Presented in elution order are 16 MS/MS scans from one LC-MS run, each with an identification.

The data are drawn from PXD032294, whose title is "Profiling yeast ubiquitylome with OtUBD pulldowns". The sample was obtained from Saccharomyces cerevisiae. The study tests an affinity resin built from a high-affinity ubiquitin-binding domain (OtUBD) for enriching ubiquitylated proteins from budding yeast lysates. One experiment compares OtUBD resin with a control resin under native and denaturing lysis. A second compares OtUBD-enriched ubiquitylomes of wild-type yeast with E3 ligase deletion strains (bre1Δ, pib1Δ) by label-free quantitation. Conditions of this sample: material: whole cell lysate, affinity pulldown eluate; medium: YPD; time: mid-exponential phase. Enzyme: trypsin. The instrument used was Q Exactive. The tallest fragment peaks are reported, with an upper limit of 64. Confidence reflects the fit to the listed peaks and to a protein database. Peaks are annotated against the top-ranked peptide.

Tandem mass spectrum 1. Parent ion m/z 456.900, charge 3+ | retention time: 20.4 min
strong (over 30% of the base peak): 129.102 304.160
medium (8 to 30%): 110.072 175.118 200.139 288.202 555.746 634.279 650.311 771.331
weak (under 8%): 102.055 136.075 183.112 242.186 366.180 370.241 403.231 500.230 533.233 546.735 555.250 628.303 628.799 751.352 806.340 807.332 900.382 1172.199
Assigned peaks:
175.118 y1
304.160 y2
533.233 y4
634.279 y5
771.331 y6
900.382 y7
500.230 y8^2
628.303 y10^2
242.186 b2
370.241 b3
555.250 y9-H2O^2
555.746 y9-NH3^2
102.055 E immonium
110.072 H immonium
Candidate: LKQVEHTNDER
How sure: 0.99

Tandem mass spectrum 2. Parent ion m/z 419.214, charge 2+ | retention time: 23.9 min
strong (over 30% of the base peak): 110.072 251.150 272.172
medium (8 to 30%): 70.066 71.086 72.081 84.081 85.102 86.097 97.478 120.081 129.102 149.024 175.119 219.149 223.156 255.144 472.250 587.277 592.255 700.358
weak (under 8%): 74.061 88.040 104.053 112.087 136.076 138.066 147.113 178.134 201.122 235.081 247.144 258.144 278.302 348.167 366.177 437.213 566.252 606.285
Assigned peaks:
175.119 y1
272.172 y2
472.250 y4
587.277 y5
700.358 y6
251.150 b2
366.177 b3
437.213 b4
566.252 b5
255.144 y2-NH3
348.167 b3-H2O
223.156 a2
70.066 P immonium
86.097 L/I immonium
88.040 D immonium
110.072 H immonium
112.087 R-NH3 immonium
Candidate: HLDAEPR
How sure: 0.99

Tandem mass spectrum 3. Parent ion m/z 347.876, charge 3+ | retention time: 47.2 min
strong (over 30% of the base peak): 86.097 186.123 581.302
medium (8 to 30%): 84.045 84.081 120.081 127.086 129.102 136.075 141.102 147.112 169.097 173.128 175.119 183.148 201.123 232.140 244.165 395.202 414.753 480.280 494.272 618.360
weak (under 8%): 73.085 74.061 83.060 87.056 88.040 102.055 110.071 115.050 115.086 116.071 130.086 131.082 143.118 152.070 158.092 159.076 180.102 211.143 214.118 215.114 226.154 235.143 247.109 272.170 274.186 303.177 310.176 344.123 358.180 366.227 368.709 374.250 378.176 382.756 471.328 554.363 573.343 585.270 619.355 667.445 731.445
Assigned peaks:
147.112 y1
74.061 y1^2
244.165 y2
471.328 y4
618.360 y5
731.445 y6
366.227 y6^2
414.753 y7^2
214.118 b2
129.102 y1-H2O
130.086 y1-NH3
226.154 y2-H2O
554.363 y5-CH4SO
667.445 y6-CH4SO
382.756 y7-CH4SO^2
87.056 a1
186.123 a2
358.180 internal PIM(ox)
84.081 K-NH3 immonium
86.097 L/I immonium
Candidate: NVPIM(ox)VKPK
How sure: 0.99

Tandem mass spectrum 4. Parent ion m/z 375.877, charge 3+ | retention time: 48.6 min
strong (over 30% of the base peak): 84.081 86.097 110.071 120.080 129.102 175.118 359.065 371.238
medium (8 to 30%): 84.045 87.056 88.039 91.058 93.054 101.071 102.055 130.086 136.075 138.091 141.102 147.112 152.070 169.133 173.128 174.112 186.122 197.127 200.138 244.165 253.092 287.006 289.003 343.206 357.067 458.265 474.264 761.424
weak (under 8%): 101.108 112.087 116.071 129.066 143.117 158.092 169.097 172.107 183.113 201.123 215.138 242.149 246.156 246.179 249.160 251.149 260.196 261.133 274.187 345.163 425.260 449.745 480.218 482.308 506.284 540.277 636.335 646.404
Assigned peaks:
175.118 y1
274.187 y2
371.238 y3
186.122 y3^2
646.404 y5
761.424 y6
449.745 y7^2
506.284 y8^2
480.218 b4
158.092 y1-NH3
482.308 y4-NH3
87.056 a1
200.138 a2
84.081 K-NH3 immonium
86.097 L/I immonium
88.039 D immonium
101.108 K immonium
110.071 H immonium
112.087 R-NH3 immonium
120.080 F immonium
Candidate: NLHDFKPVR
How sure: 0.99

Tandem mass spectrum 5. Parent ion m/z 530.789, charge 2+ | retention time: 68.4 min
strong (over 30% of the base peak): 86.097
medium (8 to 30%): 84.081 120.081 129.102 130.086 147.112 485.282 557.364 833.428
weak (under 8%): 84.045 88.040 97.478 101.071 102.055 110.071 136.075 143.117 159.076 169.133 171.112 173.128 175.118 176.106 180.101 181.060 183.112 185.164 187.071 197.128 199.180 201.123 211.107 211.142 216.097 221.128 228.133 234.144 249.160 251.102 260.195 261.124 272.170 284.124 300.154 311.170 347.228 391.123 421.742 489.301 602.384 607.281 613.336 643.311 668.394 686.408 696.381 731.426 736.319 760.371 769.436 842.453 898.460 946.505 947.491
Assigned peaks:
147.112 y1
234.144 y2
347.228 y3
557.364 y5
686.408 y6
947.491 y8
228.133 b2
129.102 y1-H2O
130.086 y1-NH3
668.394 y6-H2O
211.107 b2-NH3
311.170 b3-CH4SO
173.128 internal LS-CO
183.112 internal LS-H2O
201.123 internal LS
211.142 internal PL
84.045 E-H2O immonium
84.081 K-NH3 immonium
86.097 L/I immonium
102.055 E immonium
Candidate: LNM(ox)EPLLSK
How sure: 0.99

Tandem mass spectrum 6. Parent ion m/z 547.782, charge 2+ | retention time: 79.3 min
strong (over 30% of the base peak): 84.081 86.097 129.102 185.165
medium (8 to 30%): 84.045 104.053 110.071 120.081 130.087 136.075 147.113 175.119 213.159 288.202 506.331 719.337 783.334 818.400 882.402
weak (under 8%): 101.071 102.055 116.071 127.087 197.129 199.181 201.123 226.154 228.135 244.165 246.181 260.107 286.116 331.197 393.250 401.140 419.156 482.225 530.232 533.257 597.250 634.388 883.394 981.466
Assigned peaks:
147.113 y1
482.225 y4
597.250 y5
783.334 y6
882.402 y7
981.466 y8
213.159 b2
129.102 y1-H2O
130.087 y1-NH3
533.257 y5-CH4SO
719.337 y6-CH4SO
818.400 y7-CH4SO
185.165 a2
84.081 K-NH3 immonium
86.097 L/I immonium
104.053 M immonium
Candidate: IVVWDM(ox)STK
How sure: 0.99

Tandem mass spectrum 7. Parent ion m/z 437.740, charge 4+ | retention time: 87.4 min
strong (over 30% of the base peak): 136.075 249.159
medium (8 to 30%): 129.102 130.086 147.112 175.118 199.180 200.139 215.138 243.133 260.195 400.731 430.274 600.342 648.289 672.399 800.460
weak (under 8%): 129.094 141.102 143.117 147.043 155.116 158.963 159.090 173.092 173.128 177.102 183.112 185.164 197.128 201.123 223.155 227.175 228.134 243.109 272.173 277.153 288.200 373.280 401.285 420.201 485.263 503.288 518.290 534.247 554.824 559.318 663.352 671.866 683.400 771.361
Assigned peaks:
147.112 y1
260.195 y2
373.280 y3
554.824 y9^2
277.153 b2
129.102 y1-H2O
130.086 y1-NH3
249.159 a2
199.180 internal LL-CO
215.138 internal IE-CO
227.175 internal LL
243.109 internal NQ
243.133 internal IE
136.075 Y immonium
Candidate: YIEAYHKEVNQLLK
How sure: 0.90

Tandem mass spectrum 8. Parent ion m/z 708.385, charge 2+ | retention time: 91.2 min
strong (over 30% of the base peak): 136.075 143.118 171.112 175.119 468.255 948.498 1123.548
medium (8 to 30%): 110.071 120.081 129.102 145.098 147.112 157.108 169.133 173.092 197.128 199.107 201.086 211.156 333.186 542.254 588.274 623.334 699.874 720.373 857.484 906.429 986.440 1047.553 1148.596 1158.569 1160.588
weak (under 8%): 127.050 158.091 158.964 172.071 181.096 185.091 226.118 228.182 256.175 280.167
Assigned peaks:
175.119 y1
333.186 y3
948.498 y8
1160.588 y10
256.175 b2
468.255 b4
857.484 b7
157.108 y1-H2O
158.091 y1-NH3
542.254 y5-NH3
228.182 a2
699.874 precursor-NH3^2
169.133 internal VP-CO
197.128 internal VP
136.075 Y immonium
Candidate: RVPDYLLPESAR
How sure: 0.90

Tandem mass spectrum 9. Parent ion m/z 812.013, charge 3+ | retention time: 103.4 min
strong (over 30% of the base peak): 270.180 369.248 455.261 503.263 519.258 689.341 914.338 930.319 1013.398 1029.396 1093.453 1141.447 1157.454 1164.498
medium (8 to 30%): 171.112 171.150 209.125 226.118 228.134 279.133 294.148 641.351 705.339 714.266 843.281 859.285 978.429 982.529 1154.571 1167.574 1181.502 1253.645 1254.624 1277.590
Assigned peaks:
503.263 y4
689.341 y5
978.429 y8
1093.453 y9
1164.498 y10
1277.590 y11
859.285 b8
930.319 b9
1029.396 b10
1157.454 b11
Candidate: AEDGHDSM(ox)AVQIADSSDWPQMK
How sure: 0.90

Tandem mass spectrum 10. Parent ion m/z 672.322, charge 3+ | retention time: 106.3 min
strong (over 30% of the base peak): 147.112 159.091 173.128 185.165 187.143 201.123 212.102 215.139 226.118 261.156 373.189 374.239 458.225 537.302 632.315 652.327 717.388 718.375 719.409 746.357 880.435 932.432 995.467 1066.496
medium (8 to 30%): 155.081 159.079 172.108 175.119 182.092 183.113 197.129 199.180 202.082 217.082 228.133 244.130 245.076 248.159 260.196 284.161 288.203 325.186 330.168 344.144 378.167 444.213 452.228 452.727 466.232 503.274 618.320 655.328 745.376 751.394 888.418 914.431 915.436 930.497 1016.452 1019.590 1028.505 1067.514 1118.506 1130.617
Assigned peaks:
147.112 y1
261.156 y2
374.239 y3
537.302 y4
652.327 y5
751.394 y6
880.435 y7
995.467 y8
1066.496 y9
244.130 y2-NH3
182.092 b2-H2O
503.274 b5-H2O
632.315 b6-NH3
745.376 b7-H2O
746.357 b7-NH3
373.189 b7-H2O^2
932.432 b8-NH3
466.232 b8-H2O^2
1118.506 b10-NH3
172.108 a2
217.082 internal DE-CO
228.133 internal LN
245.076 internal DE
344.144 internal DEV
378.167 internal VDY
159.091 W immonium
Candidate: QAAIHQNWADEVDYLNK
How sure: 0.90

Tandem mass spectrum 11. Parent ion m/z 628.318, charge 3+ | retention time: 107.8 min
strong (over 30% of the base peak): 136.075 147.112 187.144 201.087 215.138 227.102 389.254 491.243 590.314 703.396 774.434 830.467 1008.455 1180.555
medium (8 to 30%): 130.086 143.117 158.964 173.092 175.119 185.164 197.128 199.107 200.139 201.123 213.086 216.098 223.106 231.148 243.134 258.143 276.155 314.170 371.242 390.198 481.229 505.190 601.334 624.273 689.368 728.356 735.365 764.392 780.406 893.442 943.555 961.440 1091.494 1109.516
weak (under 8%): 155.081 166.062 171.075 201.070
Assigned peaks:
147.112 y1
276.155 y2
390.198 y3
491.243 y4
590.314 y5
703.396 y6
774.434 y7
389.254 b3
601.334 b5
764.392 b6
893.442 b7
1008.455 b8
1109.516 b9
1180.555 b10
130.086 y1-NH3
258.143 y2-H2O
371.242 b3-H2O
1091.494 b9-H2O
155.081 internal TA-H2O
173.092 internal TA
201.123 internal VT
213.086 internal PD
216.098 internal TN
505.190 internal PDYE
136.075 Y immonium
Candidate: KLFPDYEDTALVTNEK
How sure: 0.99

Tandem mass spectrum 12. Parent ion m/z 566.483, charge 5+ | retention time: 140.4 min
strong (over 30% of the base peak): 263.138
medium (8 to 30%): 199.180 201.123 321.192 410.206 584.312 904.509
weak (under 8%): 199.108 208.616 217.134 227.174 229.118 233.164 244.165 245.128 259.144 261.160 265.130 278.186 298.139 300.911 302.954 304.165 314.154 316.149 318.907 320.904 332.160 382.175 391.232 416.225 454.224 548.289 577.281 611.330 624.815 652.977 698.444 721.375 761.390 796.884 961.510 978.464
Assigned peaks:
416.225 y4
208.616 y4^2
584.312 y6
721.375 y7
624.815 y11^2
796.884 y14^2
577.281 y15^3
978.464 y17^2
229.118 b2
316.149 b3
245.128 y2-NH3
298.139 b3-H2O
201.123 a2
314.154 internal LMS-H2O
332.160 internal LMS
Candidate: VESILMSLPEHASWLYNHHPAPGSR
How sure: 0.90

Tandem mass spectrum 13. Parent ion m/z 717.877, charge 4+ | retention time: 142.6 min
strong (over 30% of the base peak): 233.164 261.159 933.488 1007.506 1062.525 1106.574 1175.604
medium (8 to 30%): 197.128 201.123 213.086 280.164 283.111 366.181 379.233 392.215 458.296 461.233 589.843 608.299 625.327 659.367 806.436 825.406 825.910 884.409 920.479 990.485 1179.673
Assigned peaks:
458.296 y4
659.367 y6
806.436 y7
920.479 y8
1007.506 y9
1106.574 y10
825.406 b14^2
990.485 y9-NH3
825.910 b14^2 13C
Candidate: LKGYHIIDTTTYNELVSNFNSPTLK
How sure: 0.90

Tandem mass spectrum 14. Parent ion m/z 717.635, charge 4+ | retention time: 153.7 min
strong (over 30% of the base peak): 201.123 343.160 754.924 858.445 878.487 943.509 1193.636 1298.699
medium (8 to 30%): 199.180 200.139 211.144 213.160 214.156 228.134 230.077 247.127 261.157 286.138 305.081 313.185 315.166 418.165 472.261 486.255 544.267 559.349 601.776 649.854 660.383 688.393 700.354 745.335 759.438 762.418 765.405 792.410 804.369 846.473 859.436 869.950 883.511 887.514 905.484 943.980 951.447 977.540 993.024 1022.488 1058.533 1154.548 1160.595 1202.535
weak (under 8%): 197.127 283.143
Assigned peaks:
261.157 y2
858.445 y8
1298.699 y12
649.854 y12^2
754.924 y14^2
869.950 y16^2
993.024 y18^2
201.123 b2
315.166 b3
313.185 internal PSK
343.160 internal LND
Candidate: SLNLNDLLVFDDPLPSKKPASENVNK
How sure: 0.90

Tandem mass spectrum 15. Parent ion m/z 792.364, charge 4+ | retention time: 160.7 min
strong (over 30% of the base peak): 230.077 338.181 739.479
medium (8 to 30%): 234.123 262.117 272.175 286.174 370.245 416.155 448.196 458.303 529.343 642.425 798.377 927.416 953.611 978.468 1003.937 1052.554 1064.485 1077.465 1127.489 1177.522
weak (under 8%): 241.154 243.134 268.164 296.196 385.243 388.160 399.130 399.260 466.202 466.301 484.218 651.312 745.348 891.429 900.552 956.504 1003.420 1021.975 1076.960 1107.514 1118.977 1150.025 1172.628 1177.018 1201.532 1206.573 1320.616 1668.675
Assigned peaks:
338.181 y2
651.312 y5
798.377 y6
927.416 y7
1064.485 y8
1201.532 y9
1003.420 y16^2
1076.960 y17^2
1127.489 y18^2
1177.018 y19^2
230.077 b2
416.155 b3
1118.977 y18-NH3^2
399.130 b3-NH3
388.160 a3
268.164 internal ITA-H2O
286.174 internal ITA
385.243 internal TAIV
399.260 internal ITAI
1077.465 y17^2 13C
Candidate: DNWITAIVTFGEGYHNFHHEFPTDYR
How sure: 0.90

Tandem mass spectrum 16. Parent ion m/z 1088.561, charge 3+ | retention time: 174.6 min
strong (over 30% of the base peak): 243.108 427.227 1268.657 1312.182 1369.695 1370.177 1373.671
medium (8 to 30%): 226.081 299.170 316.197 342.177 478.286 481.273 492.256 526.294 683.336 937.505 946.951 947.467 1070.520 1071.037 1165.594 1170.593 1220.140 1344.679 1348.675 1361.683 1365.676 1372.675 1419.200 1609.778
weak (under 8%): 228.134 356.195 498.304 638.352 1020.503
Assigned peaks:
478.286 y3
1365.676 y11
683.336 y11^2
1070.520 y19^2
1170.593 y21^2
1220.140 y22^2
1268.657 y23^2
1312.182 y24^2
1369.695 y25^2
1419.200 y26^2
299.170 b3
427.227 b4
526.294 b5
947.467 y7-NH3
1348.675 y11-NH3
498.304 a5
228.134 internal LN
243.108 internal NQ
342.177 internal NQV
Candidate: ALNQVDSPVSITAVGFIADISNSLEEDFRR
How sure: 0.90